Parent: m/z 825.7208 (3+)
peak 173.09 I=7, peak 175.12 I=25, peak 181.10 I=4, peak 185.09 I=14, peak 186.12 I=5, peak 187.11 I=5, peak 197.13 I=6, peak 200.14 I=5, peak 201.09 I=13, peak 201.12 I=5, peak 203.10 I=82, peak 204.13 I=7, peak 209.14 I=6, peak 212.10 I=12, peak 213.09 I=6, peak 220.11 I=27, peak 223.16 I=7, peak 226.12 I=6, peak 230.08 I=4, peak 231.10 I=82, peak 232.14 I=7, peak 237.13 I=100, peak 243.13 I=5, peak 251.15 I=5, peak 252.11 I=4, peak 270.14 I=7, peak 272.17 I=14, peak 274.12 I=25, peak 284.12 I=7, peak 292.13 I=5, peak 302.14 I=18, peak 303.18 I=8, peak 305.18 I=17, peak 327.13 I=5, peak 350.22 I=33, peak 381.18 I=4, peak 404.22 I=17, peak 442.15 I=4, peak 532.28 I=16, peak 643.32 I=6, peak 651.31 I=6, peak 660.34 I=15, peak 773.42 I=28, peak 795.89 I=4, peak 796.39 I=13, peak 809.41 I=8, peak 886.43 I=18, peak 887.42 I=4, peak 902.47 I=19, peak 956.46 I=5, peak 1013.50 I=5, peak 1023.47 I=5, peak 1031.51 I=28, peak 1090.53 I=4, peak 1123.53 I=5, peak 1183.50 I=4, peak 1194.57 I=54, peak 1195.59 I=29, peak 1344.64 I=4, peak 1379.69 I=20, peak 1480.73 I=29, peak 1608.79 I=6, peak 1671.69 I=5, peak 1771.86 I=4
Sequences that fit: {"TEAESWYQTK(cam)YEELQQTAGR": "highly likely, 90%"}
PTMs: carbamidomethylation on K10
Calculated monoisotopic mass: 2474.1350 Da
Explained intensity: 60%
Backbone bonds with an ion: 16 of 19
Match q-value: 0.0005
Source protein: Keratin, type II cytoskeletal 5 (KRT5, P13647)
Position in protein: 355-374
Organism: Homo sapiens
Identified fragments: b2 (231.10), a2 (203.10), y10 (1194.57), y12 (1480.73), y7 (773.42), y9 (1031.51), y1 (175.12), int(SW) (274.12), y11 (1379.69), y8 (902.47), y14++ (886.43), b3 (302.14), y4 (404.22), y5 (532.28), y6 (660.34), int(EA) (201.09), y13-NH3++ (796.39), y3 (303.18), y2 (232.14), int(TA) (173.09), b3-H2O (284.12), y13 (1608.79), b2-H2O (213.09), y6-NH3 (643.32), int(YQ) (292.13), int(EL) (243.13), y9-H2O (1013.50), y14 (1771.86), y13-H2O++ (795.89)

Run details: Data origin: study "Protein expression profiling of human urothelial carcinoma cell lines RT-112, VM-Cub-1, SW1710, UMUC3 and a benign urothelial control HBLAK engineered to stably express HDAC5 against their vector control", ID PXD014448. Taxonomy: Homo sapiens. The digest was prepared with trypsin. Which instrument and fragmentation? Q Exactive and HCD.